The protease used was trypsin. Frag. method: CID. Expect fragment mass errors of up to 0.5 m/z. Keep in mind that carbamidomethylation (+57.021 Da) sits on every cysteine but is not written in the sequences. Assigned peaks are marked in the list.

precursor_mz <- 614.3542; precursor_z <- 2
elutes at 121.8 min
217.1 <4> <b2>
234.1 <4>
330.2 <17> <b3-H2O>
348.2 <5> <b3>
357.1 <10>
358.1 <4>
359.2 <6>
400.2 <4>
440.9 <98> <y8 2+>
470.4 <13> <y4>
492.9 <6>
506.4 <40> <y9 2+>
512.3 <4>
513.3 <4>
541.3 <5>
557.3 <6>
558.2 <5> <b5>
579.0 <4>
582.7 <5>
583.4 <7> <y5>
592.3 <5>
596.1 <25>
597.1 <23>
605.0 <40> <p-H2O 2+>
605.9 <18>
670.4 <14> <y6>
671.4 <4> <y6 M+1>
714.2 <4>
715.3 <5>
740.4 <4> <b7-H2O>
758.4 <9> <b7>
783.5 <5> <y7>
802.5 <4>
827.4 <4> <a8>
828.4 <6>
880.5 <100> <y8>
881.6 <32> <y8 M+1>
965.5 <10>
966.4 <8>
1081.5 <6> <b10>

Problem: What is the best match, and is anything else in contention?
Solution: DTMPISLPIIK - 99%